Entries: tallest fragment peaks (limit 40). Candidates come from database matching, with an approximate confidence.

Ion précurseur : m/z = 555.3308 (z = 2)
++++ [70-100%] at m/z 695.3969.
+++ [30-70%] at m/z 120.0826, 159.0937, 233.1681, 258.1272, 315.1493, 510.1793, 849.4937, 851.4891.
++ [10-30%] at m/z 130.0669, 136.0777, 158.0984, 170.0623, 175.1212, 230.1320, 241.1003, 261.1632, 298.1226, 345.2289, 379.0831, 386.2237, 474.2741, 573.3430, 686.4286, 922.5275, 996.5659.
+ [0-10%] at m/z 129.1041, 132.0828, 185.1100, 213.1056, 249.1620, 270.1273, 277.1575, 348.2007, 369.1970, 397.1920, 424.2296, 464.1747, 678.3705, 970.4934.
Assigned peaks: y7 849.4937; a2 233.1681; immonium F 120.0826; y5 573.3430; b2 261.1632; y6 686.4286; y1 175.1212; immonium Y 136.0777; y4 474.2741; y3 345.2289; y8 996.5659; b3 424.2296
Possible peptides: {"LFYLVEGIR": "99%"}
Molecular formula: C54H84N12O13
Monoisotopic mass: 1108.6281 Da
Precursor mass error: +17.1 ppm
Share of listed intensity explained: 35%
Cleavages seen: 7 of 8
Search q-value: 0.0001
Organism: Carnobacterium divergens
Likely also present: WAGVPFYIR (2+, m/z 554.81): b2 258.1272; b3 315.1493; y5 695.3969; y7 851.4891; y8 922.5275

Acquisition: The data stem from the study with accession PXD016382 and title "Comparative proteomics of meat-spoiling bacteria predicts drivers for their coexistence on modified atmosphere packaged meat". Experimental condition: material: bacterial cells; medium: meat simulation medium; time: exponential growth phase. Proteins were subjected to digestion with trypsin. Spectra were recorded on Q Exactive HF-X using HCD fragmentation.